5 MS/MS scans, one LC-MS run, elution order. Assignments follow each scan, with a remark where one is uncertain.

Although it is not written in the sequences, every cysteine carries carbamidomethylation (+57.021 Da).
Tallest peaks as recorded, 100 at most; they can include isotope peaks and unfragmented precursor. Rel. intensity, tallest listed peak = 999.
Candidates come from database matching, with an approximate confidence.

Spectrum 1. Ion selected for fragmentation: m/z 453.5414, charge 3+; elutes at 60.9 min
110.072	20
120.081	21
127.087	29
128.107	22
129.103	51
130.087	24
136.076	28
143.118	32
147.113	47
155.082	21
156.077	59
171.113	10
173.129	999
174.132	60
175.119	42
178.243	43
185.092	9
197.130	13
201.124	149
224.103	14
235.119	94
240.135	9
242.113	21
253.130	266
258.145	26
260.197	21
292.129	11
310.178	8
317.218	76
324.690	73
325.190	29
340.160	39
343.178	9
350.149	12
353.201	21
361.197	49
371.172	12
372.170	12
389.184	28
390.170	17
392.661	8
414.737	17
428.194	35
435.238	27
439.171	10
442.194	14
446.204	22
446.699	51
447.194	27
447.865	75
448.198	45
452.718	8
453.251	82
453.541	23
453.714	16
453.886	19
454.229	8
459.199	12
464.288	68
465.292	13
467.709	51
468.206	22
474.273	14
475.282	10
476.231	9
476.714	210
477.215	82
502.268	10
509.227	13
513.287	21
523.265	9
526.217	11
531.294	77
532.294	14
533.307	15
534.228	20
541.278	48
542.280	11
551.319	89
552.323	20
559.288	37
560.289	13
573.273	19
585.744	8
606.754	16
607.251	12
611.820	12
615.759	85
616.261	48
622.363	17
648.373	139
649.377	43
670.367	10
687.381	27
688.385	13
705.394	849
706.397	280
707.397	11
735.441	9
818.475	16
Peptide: KYDPLEVDWR, carrying a calcium ion in place of two protons (+37.947 Da) at an undetermined site
Chance of being right: 40%
Other contenders: other (60%)
Ion assignments: [(136.076, "Imm-Y"), (175.119, "y1"), (361.197, "y2"), (389.184, "b3-H2O"), (390.170, "b3-NH3"), (392.661, "b6^2+"), (428.194, "y6^2+"), (442.194, "b7^2+"), (447.865, "p-NH3^3+"), (448.198, "p-NH3^3+ 13C"), (453.541, "p^3+"), (459.199, "y3-NH3"), (467.709, "y7-H2O^2+"), (476.231, "y3"), (476.714, "y7^2+"), (477.215, "y7^2+ 13C"), (534.228, "y8^2+"), (606.754, "y9-H2O^2+"), (607.251, "y9-H2O^2+ 13C"), (615.759, "y9^2+"), (616.261, "y9^2+ 13C")]

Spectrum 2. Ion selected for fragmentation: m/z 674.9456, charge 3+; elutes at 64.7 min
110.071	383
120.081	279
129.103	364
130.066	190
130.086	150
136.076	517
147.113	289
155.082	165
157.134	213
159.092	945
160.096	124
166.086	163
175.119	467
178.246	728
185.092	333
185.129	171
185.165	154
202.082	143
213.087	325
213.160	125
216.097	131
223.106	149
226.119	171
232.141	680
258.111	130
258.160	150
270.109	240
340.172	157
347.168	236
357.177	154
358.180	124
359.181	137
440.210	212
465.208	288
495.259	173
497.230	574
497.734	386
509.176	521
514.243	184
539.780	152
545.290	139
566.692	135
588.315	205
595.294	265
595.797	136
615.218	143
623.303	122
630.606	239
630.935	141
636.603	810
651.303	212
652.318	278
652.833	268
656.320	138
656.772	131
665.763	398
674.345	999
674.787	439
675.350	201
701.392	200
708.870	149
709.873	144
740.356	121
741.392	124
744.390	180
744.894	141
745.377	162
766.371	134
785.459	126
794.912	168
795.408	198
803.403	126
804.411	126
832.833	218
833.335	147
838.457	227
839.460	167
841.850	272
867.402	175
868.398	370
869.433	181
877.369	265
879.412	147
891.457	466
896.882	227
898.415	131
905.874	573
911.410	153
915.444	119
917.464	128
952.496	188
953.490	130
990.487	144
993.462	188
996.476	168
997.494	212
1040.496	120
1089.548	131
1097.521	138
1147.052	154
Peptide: DPGATFSDTSDPDAIYANK with a calcium ion in place of two protons (+37.947 Da) (unlocalised)
Chance of being right: 40%
Other contenders: other (60%)
Ion assignments: [(120.081, "Imm-F"), (129.103, "y1-H2O"), (130.086, "y1-NH3"), (136.076, "Imm-Y"), (147.113, "y1"), (185.092, "a2"), (213.087, "b2"), (226.119, "int. PGA"), (270.109, "b3"), (495.259, "y4"), (636.603, "y18^3+"), (665.763, "y12-NH3^2+"), (832.833, "y15-H2O^2+"), (833.335, "y15-H2O^2+ 13C"), (841.850, "y15^2+"), (877.369, "y16^2+"), (891.457, "y8"), (896.882, "y17-H2O^2+"), (905.874, "y17^2+")]

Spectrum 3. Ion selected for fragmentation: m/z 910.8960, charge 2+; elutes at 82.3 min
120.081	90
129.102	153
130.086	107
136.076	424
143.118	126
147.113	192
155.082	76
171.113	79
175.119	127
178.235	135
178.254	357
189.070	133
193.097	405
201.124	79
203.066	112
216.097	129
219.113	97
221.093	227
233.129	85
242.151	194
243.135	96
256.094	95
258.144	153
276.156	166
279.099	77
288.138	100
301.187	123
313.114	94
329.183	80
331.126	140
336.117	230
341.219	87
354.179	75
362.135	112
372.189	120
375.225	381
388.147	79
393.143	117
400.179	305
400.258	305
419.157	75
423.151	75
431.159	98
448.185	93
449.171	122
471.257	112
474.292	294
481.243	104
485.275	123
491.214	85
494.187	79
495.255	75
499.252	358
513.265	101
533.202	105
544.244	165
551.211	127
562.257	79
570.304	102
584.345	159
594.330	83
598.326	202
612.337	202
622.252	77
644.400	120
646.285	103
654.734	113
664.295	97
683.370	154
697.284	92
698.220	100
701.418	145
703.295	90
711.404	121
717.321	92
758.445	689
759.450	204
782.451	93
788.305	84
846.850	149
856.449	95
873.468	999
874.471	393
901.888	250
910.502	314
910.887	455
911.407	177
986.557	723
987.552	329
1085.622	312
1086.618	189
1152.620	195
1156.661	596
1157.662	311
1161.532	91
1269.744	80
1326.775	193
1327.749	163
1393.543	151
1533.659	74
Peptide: MGVAGEDEGYGGFIPGVK plus a calcium ion in place of two protons (+37.947 Da), site not determined
Chance of being right: 40%
Other contenders: other (60%)
Ion assignments: [(120.081, "Imm-F"), (129.102, "y1-H2O"), (130.086, "y1-NH3"), (136.076, "Imm-Y"), (147.113, "y1"), (189.070, "b2"), (288.138, "b3"), (400.258, "y4"), (703.295, "y13^2+"), (901.888, "p-H2O^2+"), (1161.532, "y11"), (1533.659, "y15")]

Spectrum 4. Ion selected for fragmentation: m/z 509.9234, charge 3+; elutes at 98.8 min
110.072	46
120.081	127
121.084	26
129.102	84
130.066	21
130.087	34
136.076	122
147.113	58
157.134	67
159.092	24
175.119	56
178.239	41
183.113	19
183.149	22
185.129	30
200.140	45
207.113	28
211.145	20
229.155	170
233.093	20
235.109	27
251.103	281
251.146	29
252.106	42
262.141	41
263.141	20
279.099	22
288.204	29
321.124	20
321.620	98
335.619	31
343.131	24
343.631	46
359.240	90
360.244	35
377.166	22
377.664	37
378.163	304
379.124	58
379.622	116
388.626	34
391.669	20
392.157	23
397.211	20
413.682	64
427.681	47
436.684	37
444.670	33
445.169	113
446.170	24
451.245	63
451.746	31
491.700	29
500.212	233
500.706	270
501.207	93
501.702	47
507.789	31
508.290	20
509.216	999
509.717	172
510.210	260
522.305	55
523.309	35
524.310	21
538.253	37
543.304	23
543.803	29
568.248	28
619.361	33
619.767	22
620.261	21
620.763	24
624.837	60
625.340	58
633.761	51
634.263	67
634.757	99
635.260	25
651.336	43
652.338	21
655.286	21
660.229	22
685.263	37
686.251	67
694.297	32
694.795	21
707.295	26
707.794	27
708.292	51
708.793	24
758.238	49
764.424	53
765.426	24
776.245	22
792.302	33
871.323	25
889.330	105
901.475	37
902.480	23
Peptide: DYYALHLLFEDK picked at isotope +1
Chance of being right: 99%
Other contenders: none
Ion assignments: [(110.072, "Imm-H"), (120.081, "Imm-F"), (121.084, "Imm-F 13C"), (129.102, "y1-H2O"), (130.087, "y1-NH3"), (136.076, "Imm-Y"), (147.113, "y1"), (251.103, "a2"), (252.106, "a2 13C"), (262.141, "y2"), (279.099, "b2"), (451.245, "y7^2+"), (451.746, "y7^2+ 13C"), (507.789, "y8^2+"), (508.290, "y8^2+ 13C"), (538.253, "y4"), (543.304, "y9^2+"), (543.803, "y9^2+ 13C"), (624.837, "y10^2+"), (625.340, "y10^2+ 13C"), (651.336, "y5"), (652.338, "y5 13C"), (764.424, "y6"), (765.426, "y6 13C"), (901.475, "y7"), (902.480, "y7 13C")]

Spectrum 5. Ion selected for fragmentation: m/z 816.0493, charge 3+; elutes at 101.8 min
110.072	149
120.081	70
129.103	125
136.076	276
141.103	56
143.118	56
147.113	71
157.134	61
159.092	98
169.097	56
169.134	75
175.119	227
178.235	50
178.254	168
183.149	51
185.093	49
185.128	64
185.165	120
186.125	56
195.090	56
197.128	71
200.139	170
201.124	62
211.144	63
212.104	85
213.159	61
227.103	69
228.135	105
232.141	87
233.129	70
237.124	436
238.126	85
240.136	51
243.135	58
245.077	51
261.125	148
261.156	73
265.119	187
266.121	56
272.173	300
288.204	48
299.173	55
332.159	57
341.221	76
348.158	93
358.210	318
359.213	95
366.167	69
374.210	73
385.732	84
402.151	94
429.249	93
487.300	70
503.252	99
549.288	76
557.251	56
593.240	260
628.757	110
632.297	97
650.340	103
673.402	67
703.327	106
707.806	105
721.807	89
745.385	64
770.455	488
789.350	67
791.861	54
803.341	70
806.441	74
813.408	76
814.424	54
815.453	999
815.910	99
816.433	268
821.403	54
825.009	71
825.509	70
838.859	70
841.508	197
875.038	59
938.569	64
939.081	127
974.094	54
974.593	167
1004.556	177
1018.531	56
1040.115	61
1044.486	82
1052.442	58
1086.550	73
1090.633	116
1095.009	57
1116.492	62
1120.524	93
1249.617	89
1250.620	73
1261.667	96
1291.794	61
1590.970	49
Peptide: GTVTGFSDVPADAWYAPSVAAAVR with a calcium ion in place of two protons (+37.947 Da) (unlocalised)
Chance of being right: 40%
Other contenders: other (60%)
Ion assignments: [(120.081, "Imm-F"), (136.076, "Imm-Y"), (159.092, "Imm-W"), (175.119, "y1"), (240.136, "b3-H2O"), (332.159, "int. YAP"), (385.732, "y8^2+"), (487.300, "y5"), (632.297, "b7-H2O"), (673.402, "y7"), (770.455, "y8"), (791.861, "y15^2+"), (1004.556, "y10"), (1044.486, "y20^2+"), (1095.009, "y21^2+"), (1261.667, "y12")]

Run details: The sample derives from Moorella thermoacetica ATCC 39073. Proteins extracted with 1% SDS and 8 M urea, sonicated, trypsin digested, C18 spin column cleanup; EASY-nano-LC 1200 coupled to Orbitrap Fusion Lumos, DDA, label-free. Recorded for this sample: strain: ATCC 39073. Proteins were proteolysed with trypsin. Fragmentation by HCD; spectra measured on Orbitrap Fusion Lumos.